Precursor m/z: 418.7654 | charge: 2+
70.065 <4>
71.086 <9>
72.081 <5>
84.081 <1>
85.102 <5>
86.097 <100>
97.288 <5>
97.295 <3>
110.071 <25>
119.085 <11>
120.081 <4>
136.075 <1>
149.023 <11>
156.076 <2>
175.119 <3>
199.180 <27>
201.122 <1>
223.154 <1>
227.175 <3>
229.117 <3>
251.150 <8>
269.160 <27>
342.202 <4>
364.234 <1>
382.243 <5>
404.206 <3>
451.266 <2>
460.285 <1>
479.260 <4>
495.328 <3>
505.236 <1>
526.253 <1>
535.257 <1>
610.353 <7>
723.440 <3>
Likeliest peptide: LLDLLHL (99%)
Modifications: none | Calculated mass: 835.5167 Da | Mass error: -0.6 ppm | Matched intensity: 75% | Backbone bonds with an ion: 5 of 6 | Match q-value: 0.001 | Taxon: Homo sapiens | Specificity: one end was not made by the enzyme | Residues whose order the peaks leave open: H6-L7
Assigned peaks: y2 = 269.160; y3 = 382.243; y4 = 495.328; y5 = 610.353; y6 = 723.440; b2 = 227.175; b3 = 342.202; y2-H2O = 251.150; y3-H2O = 364.234; a2 = 199.180; int LD-CO = 201.122; int LD = 229.117; int DLLH = 479.260; L/I immonium = 86.097; H immonium = 110.071

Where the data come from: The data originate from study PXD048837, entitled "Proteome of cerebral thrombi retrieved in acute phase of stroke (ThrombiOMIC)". Sample source (organism): Homo sapiens. Recorded for this sample: material: cerebral thrombus; clinical group: acute ischemic stroke with large vessel occlusion; treatment: mechanical thrombectomy; extract: gel portion 130-40 kDa, in-gel tryptic digest. Protease: trypsin. How were the spectra acquired? On Q Exactive, using HCD.